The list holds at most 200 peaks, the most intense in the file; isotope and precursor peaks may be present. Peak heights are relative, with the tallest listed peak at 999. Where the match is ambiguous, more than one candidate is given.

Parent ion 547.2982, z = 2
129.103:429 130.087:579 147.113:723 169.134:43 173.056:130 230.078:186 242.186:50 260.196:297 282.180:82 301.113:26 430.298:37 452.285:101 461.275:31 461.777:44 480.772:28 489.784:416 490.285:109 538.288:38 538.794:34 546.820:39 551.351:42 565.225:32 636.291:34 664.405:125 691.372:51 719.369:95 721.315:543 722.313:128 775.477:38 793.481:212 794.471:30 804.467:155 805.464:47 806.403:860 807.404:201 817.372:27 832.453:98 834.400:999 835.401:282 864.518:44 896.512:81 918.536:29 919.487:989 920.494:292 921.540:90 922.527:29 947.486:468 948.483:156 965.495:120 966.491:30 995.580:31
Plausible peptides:
#1 DGGAEIVGLLK, carrying a sodium ion in place of a proton (+21.982 Da) at an undetermined site (0.90)
Protein match: Malate dehydrogenase (mdh, Q57AX1)
Protein's organism: Brucella abortus
Measured neutral mass: 1092.582 Da
What each peak is:
mz,ion
129.10,y1-H2O
130.09,y1-NH3
147.11,y1
173.06,b2
230.08,b3
242.19,y2-H2O
260.20,y2
301.11,b4
461.28,y9^2
489.78,y10^2
490.29,y10^2 M+1
538.29,parent-H2O^2
538.79,parent-H2O^2 M+1
565.23,b6
721.32,b8
722.31,b8 M+1
775.48,y7-H2O
793.48,y7
806.40,a9
807.40,a9 M+1
834.40,b9
835.40,b9 M+1
864.52,y8
919.49,a10
920.49,a10 M+1
921.54,y9
947.49,b10
948.48,b10 M+1

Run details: Taxonomy: Brucella abortus. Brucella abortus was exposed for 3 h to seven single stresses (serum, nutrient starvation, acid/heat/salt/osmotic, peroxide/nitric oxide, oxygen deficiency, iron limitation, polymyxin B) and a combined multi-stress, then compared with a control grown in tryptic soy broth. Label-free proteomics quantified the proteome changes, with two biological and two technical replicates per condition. The peptides result from digestion with trypsin. Instrument | Q Exactive.